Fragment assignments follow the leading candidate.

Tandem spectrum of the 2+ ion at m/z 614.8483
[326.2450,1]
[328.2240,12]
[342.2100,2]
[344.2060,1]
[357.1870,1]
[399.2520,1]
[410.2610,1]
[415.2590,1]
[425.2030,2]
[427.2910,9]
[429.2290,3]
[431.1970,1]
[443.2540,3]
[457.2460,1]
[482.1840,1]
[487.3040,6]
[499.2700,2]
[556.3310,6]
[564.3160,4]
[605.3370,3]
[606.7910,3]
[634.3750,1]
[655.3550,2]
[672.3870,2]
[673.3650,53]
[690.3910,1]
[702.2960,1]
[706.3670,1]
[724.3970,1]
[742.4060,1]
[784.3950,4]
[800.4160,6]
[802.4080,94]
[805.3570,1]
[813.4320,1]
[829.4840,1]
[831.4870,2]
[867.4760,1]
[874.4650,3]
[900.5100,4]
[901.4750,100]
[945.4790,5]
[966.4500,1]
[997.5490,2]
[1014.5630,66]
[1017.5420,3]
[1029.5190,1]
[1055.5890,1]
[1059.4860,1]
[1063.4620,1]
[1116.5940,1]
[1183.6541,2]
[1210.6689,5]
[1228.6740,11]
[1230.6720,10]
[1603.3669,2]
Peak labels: 326.2450 = internal LIV; 328.2240 = b(3); 427.2910 = b(4); 487.3040 = y(4); 499.2700 = y(9)-NH3²⁺; 556.3310 = b(5); 564.3160 = y(10)²⁺; 673.3650 = y(6); 724.3970 = b(7)-H2O; 742.4060 = b(7); 784.3950 = y(7)-H2O; 802.4080 = y(7); 813.4320 = b(8); 901.4750 = y(8); 997.5490 = y(9)-NH3; 1014.5630 = y(9)
Match: TLIVEGQ[+0.9840]AQLR - almost certain, 98%
Mods: deamidation on Q7; Formula: C53H93N15O18; Precursor mass error: -0.2 ppm; Matched intensity: 79%; Bonds covered: 7 of 10; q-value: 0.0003; Neutral mass: 1227.682 Da; Residues the ladder does not order: G6-Q7, Q9-R11

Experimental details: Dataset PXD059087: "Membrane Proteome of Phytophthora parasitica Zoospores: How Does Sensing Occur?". This one is from Phytophthora nicotianae. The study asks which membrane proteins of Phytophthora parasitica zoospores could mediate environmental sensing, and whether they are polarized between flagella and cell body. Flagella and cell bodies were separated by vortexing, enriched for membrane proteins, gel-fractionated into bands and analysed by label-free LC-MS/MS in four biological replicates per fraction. Conditions of this sample: material: zoospore flagella membrane fraction; time: zoospore stage; medium: V8 liquid medium, then 2% water agar for 7 days, zoospores released in water; extract: membrane-enriched (Mem-PER), SDS-PAGE gel band in-gel tryptic digest. The proteins had been digested by trypsin. Spectra from timsTOF Pro.